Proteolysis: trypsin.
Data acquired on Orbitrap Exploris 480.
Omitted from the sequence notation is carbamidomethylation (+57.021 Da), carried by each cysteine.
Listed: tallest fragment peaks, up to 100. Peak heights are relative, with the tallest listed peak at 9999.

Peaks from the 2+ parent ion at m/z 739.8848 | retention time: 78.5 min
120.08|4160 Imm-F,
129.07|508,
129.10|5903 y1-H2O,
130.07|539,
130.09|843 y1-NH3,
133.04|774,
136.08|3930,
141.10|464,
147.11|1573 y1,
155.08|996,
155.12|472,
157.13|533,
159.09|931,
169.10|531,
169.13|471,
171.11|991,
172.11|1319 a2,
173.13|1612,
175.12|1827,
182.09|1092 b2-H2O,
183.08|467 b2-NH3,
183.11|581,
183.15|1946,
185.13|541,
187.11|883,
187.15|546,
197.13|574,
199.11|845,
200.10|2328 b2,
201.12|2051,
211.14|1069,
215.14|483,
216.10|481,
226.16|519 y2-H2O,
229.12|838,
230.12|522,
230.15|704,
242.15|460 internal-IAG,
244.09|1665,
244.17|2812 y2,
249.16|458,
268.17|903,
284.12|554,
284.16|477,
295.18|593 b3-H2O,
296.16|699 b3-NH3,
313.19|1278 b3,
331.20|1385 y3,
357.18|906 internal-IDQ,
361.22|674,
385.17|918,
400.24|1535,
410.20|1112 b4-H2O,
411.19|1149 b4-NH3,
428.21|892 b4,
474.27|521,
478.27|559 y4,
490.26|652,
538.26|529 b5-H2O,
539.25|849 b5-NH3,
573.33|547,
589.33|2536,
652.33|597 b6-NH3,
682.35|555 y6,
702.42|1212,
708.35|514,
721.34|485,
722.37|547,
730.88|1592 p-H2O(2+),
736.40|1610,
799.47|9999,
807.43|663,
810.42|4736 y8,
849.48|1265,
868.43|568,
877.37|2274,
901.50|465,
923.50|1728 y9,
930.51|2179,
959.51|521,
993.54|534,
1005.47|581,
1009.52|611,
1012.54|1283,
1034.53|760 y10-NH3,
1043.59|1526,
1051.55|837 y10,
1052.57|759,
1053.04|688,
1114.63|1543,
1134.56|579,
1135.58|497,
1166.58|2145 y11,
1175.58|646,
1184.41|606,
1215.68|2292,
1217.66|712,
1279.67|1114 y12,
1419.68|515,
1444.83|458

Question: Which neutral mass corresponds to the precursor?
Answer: The expression (m/z − 1.00728) × 2 evaluates to 1477.755 Da.

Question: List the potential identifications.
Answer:
1) QAIDQIAGGFFSPK [0.99]
Probably co-isolated: ISTNVEETKTALMPIVESVR, charge 3, m/z 739.73; its peaks: 175.12 y1 | 201.12 b2 | 361.22 y3 | 490.26 y4 | 589.33 y5 | 702.42 y6 | 799.47 y7 | 930.51 y8 | 1043.59 y9 | 1114.63 y10 | 1215.68 y11 | 1444.83 y13